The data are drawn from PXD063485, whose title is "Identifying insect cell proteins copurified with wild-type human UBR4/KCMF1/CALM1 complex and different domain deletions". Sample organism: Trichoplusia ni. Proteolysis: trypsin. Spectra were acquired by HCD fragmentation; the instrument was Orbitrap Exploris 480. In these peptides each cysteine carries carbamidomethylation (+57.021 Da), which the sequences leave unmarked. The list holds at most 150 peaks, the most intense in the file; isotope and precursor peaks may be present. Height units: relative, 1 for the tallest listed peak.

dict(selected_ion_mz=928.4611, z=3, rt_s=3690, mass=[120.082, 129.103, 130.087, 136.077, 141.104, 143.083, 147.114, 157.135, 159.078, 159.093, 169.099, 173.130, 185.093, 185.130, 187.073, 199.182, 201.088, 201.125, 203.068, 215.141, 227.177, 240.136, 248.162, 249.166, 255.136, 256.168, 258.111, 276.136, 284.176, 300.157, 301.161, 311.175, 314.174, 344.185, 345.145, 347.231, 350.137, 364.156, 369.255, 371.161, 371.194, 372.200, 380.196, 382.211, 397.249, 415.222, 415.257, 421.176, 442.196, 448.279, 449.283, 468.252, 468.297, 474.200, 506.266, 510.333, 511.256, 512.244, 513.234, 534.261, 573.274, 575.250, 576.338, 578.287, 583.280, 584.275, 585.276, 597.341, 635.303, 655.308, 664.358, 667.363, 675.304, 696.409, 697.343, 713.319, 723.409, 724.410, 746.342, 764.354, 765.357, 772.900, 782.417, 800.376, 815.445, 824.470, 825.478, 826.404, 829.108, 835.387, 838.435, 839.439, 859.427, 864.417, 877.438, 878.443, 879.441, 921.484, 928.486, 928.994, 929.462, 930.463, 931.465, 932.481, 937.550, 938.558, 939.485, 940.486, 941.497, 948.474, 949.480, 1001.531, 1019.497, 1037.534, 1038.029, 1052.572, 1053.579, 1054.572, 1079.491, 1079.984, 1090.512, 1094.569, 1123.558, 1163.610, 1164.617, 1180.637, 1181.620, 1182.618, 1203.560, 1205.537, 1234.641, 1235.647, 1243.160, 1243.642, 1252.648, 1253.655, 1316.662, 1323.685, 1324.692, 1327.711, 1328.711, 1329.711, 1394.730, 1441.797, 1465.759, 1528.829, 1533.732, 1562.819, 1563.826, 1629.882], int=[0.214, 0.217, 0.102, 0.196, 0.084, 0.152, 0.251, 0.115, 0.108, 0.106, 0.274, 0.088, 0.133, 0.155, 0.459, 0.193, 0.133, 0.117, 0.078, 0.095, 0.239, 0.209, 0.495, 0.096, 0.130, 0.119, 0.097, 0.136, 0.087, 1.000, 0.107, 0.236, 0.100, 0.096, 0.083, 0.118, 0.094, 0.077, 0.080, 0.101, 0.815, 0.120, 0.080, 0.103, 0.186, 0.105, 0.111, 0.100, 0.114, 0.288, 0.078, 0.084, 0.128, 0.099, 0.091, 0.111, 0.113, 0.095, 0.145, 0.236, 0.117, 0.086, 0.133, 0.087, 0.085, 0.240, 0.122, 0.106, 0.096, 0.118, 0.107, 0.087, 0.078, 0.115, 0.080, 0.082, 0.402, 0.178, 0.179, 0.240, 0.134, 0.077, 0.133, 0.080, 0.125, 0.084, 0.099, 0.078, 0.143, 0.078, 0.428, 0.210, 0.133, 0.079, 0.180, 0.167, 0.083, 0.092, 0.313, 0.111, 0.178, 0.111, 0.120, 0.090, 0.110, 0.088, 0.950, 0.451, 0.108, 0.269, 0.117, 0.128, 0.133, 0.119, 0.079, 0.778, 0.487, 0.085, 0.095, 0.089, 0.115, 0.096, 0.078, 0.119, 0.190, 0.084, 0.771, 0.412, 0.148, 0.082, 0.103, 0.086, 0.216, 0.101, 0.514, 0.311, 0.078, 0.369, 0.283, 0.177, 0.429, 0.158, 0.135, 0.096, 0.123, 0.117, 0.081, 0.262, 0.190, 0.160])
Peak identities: 147.114 (y1 +K) | 248.162 (y2 +T) | 347.231 (y3 +V) | 448.279 (y4 +T) | 576.338 (y5 +Q) | 723.409 (y6 +F) | 838.435 (y7 +D) | 939.485 (y8 +T) | 1052.572 (y9 +L) | 1181.620 (y10 +E) | 1252.648 (y11 +A) | 1323.685 (y12 +A) | 1394.730 (y13 +A) | 1465.759 (y14 +A) | 1562.819 (y15 +P) | 187.073 (b2 +DA) | 300.157 (b3 +L) | 371.194 (b4 +A) | 534.261 (b5 +Y) | 635.303 (b6 +T) | 764.354 (b7 +E) | 877.438 (b8 +L) | 948.474 (b9 +A) | 1019.497 (b10 +A) | 129.103 (y1-H2O) | 130.087 (y1-NH3) | 921.484 (y8-H2O) | 1163.610 (y10-H2O) | 1234.641 (y11-H2O) | 772.900 (y15-H2O++) | 746.342 (b7-H2O) | 859.427 (b8-H2O) | 1203.560 (b12-H2O) | 159.078 (a2) | 506.266 (a5) | 141.104 (int(PA-CO)) | 143.083 (int(AA)) | 157.135 (int(AL-CO)) | 169.099 (int(PA)) | 173.130 (int(TV-CO)) | 185.093 (int(SP)) | 185.130 (int(AL)) | 201.088 (int(AE)) | 201.125 (int(TV)) | 203.068 (int(DS)) | 215.141 (int(LT)) | 240.136 (int(PAA)) | 256.168 (int(ALA)) | 258.111 (int(AAD)) | 276.136 (int(FQ)) | 311.175 (int(PAAA)) | 314.174 (int(ELA)) | 344.185 (int(TEL)) | 345.145 (int(AADS)) | 364.156 (int(TDF)) | 371.161 (int(ADSP)) | 382.211 (int(PAAAA)) | 415.222 (int(TELA)) | 511.256 (int(PAAAAE)) | 120.082 (imm. F) | 136.077 (imm. Y) | 249.166 (y2 M+1) | 301.161 (b3 M+1) | 372.200 (b4 M+1) | 449.283 (y4 M+1) | 724.410 (y6 M+1) | 765.357 (b7 M+1) | 839.439 (y7 M+1) | 878.443 (b8 M+1) | 879.441 (b8 M+2) | 940.486 (y8 M+1) | 941.497 (y8 M+2) | 949.480 (b9 M+1) | 1053.579 (y9 M+1) | 1182.618 (y10 M+1) | 1235.647 (y11-H2O M+1) | 1253.655 (y11 M+1) | 1324.692 (y12 M+1) | 1563.826 (y15 M+1)
Call: DALAYTELAADSPAAAAELTDFQTVTK (prob. 0.99)
Chemical formula: C122H191N29O45
Calculated monoisotopic mass: 2782.3549 Da
Precursor error: +2.4 ppm
Bond coverage: 24 of 26
Taxon: Trichoplusia ni
Order not fixed by the main ion series: D1-A2, D11-S12